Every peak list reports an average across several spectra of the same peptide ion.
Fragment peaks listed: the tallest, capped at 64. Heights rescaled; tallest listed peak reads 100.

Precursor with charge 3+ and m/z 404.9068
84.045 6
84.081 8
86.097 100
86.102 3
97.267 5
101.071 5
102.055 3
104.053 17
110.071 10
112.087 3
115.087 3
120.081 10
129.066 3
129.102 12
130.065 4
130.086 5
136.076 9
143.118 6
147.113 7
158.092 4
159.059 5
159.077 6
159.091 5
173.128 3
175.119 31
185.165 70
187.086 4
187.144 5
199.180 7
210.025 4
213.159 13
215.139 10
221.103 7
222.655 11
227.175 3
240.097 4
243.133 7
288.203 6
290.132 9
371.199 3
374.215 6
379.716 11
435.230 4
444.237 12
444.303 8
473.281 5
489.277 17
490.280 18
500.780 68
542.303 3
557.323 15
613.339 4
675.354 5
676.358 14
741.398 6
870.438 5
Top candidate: VIIEQADRLR 99%
Modified residues: none
Theoretical neutral mass: 1211.6986 Da
Intensity explained: 66%
Protein match: Sensory histidine kinase/phosphatase NtrB (glnL, P0AFB5)
Peak identities:
* 84.045 = immonium E-H2O
* 86.097 = immonium L/I
* 101.071 = immonium Q
* 102.055 = immonium E
* 112.087 = immonium R-NH3
* 158.092 = y1-NH3+
* 175.119 = y1+
* 185.165 = a2+
* 199.180 = internal II-CO
* 213.159 = b2+
* 215.139 = internal IE-CO
* 222.655 = y3++
* 227.175 = internal II
* 243.133 = internal IE
* 288.203 = y2+
* 371.199 = y6-NH3++
* 379.716 = y6++
* 435.230 = y7-H2O++
* 444.237 = y7++
* 444.303 = y3+
* 500.780 = y8++
* 542.303 = y4-NH3+
* 557.323 = y9++
* 613.339 = y5-NH3+
* 741.398 = y6-NH3+
* 870.438 = y7-NH3+

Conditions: Biological source: Escherichia coli. Fragmented by HCD.